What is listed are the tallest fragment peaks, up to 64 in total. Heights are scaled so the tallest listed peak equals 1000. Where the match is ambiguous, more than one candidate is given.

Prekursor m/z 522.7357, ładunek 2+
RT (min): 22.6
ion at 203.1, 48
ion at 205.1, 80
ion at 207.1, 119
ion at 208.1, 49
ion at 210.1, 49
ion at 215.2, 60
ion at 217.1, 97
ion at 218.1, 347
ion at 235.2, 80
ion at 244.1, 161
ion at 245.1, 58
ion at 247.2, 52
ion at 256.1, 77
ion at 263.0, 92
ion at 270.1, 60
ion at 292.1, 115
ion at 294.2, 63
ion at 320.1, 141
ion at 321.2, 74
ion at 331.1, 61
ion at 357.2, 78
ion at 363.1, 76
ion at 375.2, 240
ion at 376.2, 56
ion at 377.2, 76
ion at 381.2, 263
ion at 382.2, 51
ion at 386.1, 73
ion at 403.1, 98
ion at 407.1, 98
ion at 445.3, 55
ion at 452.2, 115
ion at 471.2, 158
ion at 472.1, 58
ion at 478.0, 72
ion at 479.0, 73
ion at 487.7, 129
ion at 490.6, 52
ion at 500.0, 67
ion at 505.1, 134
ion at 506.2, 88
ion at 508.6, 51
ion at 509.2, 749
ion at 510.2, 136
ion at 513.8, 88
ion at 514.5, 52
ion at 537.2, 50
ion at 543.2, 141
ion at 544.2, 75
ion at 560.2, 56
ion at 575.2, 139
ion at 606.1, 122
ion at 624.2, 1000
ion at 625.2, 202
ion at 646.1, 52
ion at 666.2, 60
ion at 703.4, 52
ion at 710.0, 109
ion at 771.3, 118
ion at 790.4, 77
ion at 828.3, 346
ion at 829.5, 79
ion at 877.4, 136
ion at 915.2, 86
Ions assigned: y2 +AK = 218.1; y3 +Y = 381.2; y4 +A = 452.2; y5 +G = 509.2; y6 +D = 624.2; y7 +F = 771.3; y7^2+ = 386.1; y8 +G = 828.3; y9 +S = 915.2; b2 +ES = 217.1; y3-18 = 363.1; b3-18 = 256.1; b4-18 = 403.1; b6-18 = 575.2; b7-18 = 646.1; parent-18^2+ = 513.8; y3 isotope = 382.2; y5 isotope = 510.2; y6 isotope = 625.2; y8 isotope = 829.5
Suggested sequence: ESGFDGAYAK [99%]
Monoisotopic mass: 1043.4560 Da
Matched intensity: 53%
Cleavages seen: 8 of 9
Source protein: Uncharacterized aminotransferase YcbU (ycbU, P42253)
Residues: 239-248
Precursor neutral mass: 1043.457 Da
Residues whose order the peaks leave open: A9-K10

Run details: The sample is from Bacillus subtilis subsp. subtilis NCIB 3610 = ATCC 6051 = DSM 10. Sample conditions: strain: NCIB 3610; material: pellicle biofilm cells; time: 28 h. Peptides were produced with trypsin as the protease. The method of fragmentation was HCD. Fragment m/z values are accurate only to about 0.5.